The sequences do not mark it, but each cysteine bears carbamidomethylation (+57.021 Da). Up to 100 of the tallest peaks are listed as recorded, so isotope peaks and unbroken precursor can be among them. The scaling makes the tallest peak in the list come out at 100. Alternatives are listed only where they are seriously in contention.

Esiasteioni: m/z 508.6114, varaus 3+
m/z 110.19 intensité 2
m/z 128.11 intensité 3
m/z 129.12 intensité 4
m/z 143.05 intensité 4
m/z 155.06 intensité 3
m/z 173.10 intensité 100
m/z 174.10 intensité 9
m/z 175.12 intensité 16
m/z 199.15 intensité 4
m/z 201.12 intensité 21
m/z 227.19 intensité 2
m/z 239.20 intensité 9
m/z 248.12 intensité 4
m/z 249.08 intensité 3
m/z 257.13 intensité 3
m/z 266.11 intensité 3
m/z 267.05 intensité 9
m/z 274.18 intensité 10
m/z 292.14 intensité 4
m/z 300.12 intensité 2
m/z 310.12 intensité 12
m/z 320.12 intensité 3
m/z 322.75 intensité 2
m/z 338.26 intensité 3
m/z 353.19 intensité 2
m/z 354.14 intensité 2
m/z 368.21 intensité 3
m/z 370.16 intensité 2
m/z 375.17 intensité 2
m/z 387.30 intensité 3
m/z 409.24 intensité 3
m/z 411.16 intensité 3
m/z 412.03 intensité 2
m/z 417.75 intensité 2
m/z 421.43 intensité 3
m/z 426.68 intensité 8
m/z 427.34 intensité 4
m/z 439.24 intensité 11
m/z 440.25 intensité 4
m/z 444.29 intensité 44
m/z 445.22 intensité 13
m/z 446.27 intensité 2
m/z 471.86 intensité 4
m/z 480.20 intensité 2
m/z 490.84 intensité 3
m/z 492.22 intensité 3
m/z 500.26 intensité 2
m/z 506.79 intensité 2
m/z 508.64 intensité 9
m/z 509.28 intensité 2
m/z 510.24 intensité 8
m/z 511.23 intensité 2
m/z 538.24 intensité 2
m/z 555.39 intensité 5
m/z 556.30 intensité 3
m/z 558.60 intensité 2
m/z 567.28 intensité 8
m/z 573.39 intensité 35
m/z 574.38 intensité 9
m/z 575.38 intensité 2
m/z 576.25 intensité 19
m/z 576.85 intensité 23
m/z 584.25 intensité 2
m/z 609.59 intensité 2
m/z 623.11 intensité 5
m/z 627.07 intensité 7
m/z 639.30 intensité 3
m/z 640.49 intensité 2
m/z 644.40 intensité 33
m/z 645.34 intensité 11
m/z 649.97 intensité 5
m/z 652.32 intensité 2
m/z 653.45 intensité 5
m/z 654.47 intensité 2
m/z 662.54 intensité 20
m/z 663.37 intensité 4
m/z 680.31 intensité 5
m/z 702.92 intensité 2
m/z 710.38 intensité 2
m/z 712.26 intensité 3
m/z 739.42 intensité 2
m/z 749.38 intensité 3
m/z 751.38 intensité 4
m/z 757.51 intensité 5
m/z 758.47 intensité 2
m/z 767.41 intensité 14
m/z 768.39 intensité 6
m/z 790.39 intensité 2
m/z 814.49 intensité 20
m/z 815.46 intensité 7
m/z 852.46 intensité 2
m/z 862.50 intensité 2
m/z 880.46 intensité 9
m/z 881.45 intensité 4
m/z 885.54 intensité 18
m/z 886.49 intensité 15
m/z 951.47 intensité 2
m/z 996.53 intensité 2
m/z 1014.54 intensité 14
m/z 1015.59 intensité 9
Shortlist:
- TVATHEAGLAEGLVR (99%)
PTMs: none | Molecular formula: C65H110N20O22 | Monoisotopic mass: 1522.8104 Da | Explained intensity: 62% | Backbone bonds with an ion: 12 of 14 | Order not fixed by the main ion series: T1-V2, A3-T4
Assignments:
175.12 → y1
274.18 → y2
387.30 → y3
444.29 → y4
573.39 → y5
644.40 → y6
757.51 → y7
814.49 → y8
885.54 → y9
1014.54 → y10
576.25 → y11++
662.54 → y13++
201.12 → b2
639.30 → b6
710.38 → b7
767.41 → b8
880.46 → b9
951.47 → b10
257.13 → y2-NH3
567.28 → y11-H2O++
492.22 → b5-H2O
749.38 → b8-H2O
173.10 → a2
445.22 → y4 iso1
574.38 → y5 iso1
645.34 → y6 iso1
758.47 → y7 iso1
768.39 → b8 iso1
815.46 → y8 iso1
881.45 → b9 iso1
1015.59 → y10 iso1

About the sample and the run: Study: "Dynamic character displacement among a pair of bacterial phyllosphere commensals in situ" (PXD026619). The study's record names Rhizobium sp. Leaf68 and Sphingomonas sp. Leaf257. Proteins were digested with trypsin. Instrument: Orbitrap Fusion; fragmentation: HCD. MS2 resolution: low (0.5 m/z tolerance).